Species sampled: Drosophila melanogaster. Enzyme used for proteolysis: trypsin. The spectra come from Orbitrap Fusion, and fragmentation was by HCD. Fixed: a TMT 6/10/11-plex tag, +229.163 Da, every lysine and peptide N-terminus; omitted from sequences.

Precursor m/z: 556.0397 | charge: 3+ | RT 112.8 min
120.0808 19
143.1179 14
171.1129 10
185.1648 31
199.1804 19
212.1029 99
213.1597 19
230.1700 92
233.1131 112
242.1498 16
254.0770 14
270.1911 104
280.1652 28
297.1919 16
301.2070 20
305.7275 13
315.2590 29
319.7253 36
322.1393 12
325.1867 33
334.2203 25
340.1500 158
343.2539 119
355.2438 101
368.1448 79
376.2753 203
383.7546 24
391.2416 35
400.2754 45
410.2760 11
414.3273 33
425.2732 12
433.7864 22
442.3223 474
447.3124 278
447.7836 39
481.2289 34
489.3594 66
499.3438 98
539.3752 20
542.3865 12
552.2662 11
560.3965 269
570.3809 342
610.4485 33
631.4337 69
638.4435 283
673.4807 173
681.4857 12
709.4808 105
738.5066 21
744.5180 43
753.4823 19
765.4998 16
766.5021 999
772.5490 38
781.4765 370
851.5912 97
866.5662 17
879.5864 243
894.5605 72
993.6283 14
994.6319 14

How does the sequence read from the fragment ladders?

The 3+ precursor at m/z 556.0397 corresponds to a neutral mass of 1665.097 Da.

From a start of water plus a proton (19.018), the y ions read from the C-terminal end:
y1 376.2753: +357.2575 = K(+229.16)
y2 447.3124: +71.0371 = A
y3 560.3965: +113.0841 = L/I
y4 673.4807: +113.0842 = L/I
y5 772.5490: +99.0683 = V
From the final y ion to the whole peptide (MH+): 893.56 = residues not identified by this step

The b series is read from the N-terminus and starts from a proton (1.007):
b1 301.2070: +300.1997 = A with the terminal +229.16
b2 400.2754: +99.0684 = V
b3 499.3438: +99.0684 = V
b4 570.3809: +71.0371 = A
b6 781.4765: +211.0956 = a gap that could be N + P
b7 894.5605: +113.0840 = L/I
b8 993.6283: +99.0678 = V

Combined: AVVA{211.0956}LVLLAK. These steps give only the mass of each gap. L = Leu or Ile.

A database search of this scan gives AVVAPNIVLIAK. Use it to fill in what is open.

- PN: calculated 211.096, observed 211.0956
The peptide's calculated mass is 1665.096 Da.

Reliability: 99%
Ions assigned: 781.4765 [b6], 570.3809 [b4], 447.3124 [y2], 560.3965 [y3], 376.2753 [y1], 673.4807 [y4], 499.3438 [b3], 230.1700 [whole tag], 894.5605 [b7], 400.2754 [b2], 772.5490 [y5], 325.1867 [internal PNI], 301.2070 [b1], 753.4823 [a6], 866.5662 [a7], 994.6319 [b8 13C], 993.6283 [b8], 542.3865 [y3-H2O]